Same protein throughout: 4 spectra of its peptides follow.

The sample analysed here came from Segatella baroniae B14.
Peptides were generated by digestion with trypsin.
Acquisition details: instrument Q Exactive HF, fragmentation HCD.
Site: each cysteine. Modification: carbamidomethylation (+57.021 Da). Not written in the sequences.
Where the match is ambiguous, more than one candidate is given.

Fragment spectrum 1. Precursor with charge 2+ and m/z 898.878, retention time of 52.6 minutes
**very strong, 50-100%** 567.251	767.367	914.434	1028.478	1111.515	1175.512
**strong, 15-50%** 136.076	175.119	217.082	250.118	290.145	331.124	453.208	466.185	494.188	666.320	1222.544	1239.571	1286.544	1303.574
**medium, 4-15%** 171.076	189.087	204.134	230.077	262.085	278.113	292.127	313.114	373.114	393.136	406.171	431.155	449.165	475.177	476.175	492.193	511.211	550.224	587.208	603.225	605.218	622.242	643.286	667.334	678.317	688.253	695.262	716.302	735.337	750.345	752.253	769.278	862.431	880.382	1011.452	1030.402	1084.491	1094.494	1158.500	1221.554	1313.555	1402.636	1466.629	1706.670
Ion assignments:
175.12,y1 +R
290.15,y2 +D
453.21,y3 +Y
567.25,y4 +N
666.32,y5 +V
767.37,y6 +T
914.43,y7 +F
1028.48,y8 +N
1175.51,y9 +M(ox)
1303.57,y10 +Q
1466.63,y11 +Y
217.08,b2 +TD
331.12,b3 +N
494.19,b4 +Y
622.24,b5 +Q
769.28,b6 +M(ox)
550.22,y4-17
750.35,y6-17
1011.45,y8-17
1111.52,y9-64
1239.57,y10-64
1286.54,y10-17
643.29,y10-18^2+
1402.64,y11-64
313.11,b3-18
476.18,b4-18
605.22,b5-17
752.25,b6-17
189.09,a2
230.08,internal DN
250.12,internal NY-28
262.09,internal M(ox)N
278.11,internal NY
292.13,internal YQ
406.17,internal NYQ
136.08,imm Y
Potential peptides:
  TDNYQM(ox)NFTVNYDR: 0.99

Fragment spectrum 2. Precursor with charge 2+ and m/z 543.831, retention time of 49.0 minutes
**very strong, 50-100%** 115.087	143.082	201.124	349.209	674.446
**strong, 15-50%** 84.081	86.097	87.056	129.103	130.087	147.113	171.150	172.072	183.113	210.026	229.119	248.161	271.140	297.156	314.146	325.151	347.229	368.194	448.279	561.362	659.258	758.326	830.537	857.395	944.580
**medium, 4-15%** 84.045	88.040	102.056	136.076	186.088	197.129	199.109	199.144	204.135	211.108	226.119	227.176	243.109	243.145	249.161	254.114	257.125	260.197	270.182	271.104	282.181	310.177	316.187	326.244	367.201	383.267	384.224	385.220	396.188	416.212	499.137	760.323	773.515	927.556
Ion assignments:
147.11,y1 +K
248.16,y2 +T
349.21,y3 +T
448.28,y4 +V
561.36,y5 +L
674.45,y6 +I
773.52,y7 +V
830.54,y8 +G
944.58,y9 +N
143.08,b2 +AA
257.13,b3 +N
314.15,b4 +G
129.10,y1-18
130.09,y1-17
927.56,y9-17
396.19,b5-17
115.09,a2
172.07,internal NG
183.11,internal VT-18
186.09,internal AN
201.12,internal VT
227.18,internal IL
243.11,internal ANG
270.18,internal GVI
271.14,internal NGV
326.24,internal VIL
383.27,internal GVIL
384.22,internal NGVI
84.08,imm K-17
86.10,imm L/I
87.06,imm N
Potential peptides:
  AANGVILVTTK: 0.98

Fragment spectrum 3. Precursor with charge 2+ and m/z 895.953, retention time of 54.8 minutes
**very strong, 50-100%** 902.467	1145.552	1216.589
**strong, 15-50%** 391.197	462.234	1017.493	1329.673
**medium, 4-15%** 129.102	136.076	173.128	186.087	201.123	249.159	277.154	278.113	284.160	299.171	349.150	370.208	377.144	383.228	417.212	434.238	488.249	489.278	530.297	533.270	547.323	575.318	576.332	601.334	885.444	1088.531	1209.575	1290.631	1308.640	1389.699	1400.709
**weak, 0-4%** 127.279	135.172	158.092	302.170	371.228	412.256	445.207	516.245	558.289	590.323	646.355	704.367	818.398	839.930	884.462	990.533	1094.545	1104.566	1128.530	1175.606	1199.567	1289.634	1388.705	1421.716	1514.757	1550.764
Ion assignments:
489.28,y4
590.32,y5 +T
704.37,y6 +N
902.47,y8 +PT
1017.49,y9 +D
1088.53,y10 +A
1145.55,y11 +G
1216.59,y12 +A
1329.67,y13 +I
1400.71,y14 +A
1514.76,y15 +N
277.15,b2 +LY
391.20,b3 +N
462.23,b4 +A
575.32,b5 +I
646.36,b6 +A
158.09,y1-17
884.46,y8-18
885.44,y8-17
1128.53,y11-17
1199.57,y12-17
445.21,b4-17
558.29,b5-17
249.16,a2
434.24,a4
547.32,a5
173.13,internal SL-28
186.09,internal NA
201.12,internal SL
278.11,internal YN
284.16,internal TSL-18
299.17,internal NAI
302.17,internal TSL
349.15,internal YNA
370.21,internal NAIA
136.08,imm Y
Potential peptides:
  LYNAIAGADPTNTSLNR: 0.99
Probable second peptide in the scan: IKELVDYLNENKDAK (2+), giving b3 371.23, y7 818.40, y9 1094.55, y10 1209.58, y11 1308.64, y12 1421.72, y13 1550.76

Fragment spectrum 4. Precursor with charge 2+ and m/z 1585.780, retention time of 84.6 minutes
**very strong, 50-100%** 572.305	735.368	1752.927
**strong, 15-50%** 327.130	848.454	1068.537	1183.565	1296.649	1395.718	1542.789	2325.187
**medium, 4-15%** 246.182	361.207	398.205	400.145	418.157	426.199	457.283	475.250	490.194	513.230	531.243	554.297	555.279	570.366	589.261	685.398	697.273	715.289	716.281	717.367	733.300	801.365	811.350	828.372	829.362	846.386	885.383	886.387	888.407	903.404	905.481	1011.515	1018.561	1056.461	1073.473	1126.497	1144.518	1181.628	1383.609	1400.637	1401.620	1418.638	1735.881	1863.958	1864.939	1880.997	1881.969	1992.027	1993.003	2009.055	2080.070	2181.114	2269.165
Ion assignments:
246.18,y2 +VK
361.21,y3 +D
475.25,y4 +N
572.31,y5 +P
735.37,y6 +Y
848.45,y7 +I
1011.52,y8 +Y
1068.54,y9 +G
1183.57,y10 +D
1296.65,y11 +I
1395.72,y12 +V
1542.79,y13 +F
1752.93,y15 +PL
1881.00,y16 +Q
2009.06,y17 +Q
2080.07,y18 +A
2181.11,y19 +T
2325.19,y21 +GS
418.16,b4
531.24,b5 +L
733.30,b7 +SD
846.39,b8 +I
903.40,b9 +G
1418.64,b14
554.30,y5-18
555.28,y5-17
717.37,y6-18
1735.88,y15-17
1863.96,y16-17
1992.03,y17-17
400.15,b4-18
513.23,b5-18
715.29,b7-18
716.28,b7-17
828.37,b8-18
829.36,b8-17
886.39,b9-17
1073.47,b11-18
1144.52,b12-18
1400.64,b14-18
1401.62,b14-17
327.13,internal PND
426.20,internal PNDV
457.28,internal PLFV
490.19,internal YPND
570.37,internal PLFVI
Potential peptides:
  DTNSLSDIGSTAQQPLFVIDGYIYPNDVK: 0.99

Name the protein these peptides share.
TonB-dependent receptor, plug (PBR_1734, D8DW13).

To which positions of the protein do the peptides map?
DTNSLSDIGSTAQQPLFVIDGYIYPNDVK (81-109), AANGVILVTTK (148-158), LYNAIAGADPTNTSLNR (193-209), TDNYQMNFTVNYDR (465-478).

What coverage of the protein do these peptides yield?
71 out of 1019 residues (7%).